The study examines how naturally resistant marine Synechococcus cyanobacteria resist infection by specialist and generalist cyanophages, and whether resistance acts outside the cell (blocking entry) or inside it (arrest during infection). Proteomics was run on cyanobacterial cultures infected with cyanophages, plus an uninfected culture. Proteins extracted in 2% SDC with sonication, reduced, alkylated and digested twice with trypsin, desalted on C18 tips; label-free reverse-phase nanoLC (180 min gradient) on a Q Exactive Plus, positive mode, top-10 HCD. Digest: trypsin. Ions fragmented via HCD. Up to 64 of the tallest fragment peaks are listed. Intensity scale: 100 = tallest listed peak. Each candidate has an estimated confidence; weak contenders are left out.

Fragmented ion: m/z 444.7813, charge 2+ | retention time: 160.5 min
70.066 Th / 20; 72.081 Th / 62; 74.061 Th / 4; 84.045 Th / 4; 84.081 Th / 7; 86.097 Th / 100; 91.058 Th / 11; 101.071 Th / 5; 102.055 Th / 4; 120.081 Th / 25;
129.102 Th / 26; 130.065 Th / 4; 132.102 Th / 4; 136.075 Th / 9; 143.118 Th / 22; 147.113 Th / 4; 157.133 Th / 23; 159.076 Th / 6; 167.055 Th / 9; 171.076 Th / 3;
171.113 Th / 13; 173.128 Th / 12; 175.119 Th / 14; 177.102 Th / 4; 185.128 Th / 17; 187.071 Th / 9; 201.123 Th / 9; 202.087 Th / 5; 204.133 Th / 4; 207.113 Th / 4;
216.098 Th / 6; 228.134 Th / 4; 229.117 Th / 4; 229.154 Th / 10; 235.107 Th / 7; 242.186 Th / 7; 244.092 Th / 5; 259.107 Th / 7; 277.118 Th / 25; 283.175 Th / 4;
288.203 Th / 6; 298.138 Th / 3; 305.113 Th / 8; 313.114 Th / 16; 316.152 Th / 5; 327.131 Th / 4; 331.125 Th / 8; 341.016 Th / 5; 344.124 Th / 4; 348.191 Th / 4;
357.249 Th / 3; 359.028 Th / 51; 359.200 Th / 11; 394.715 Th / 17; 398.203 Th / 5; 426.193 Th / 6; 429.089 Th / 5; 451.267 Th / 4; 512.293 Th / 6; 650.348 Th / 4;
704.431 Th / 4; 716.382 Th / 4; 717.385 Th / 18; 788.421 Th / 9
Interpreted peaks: none made
Leading candidate: no peptide assigned
Precursor neutral mass: 887.548 Da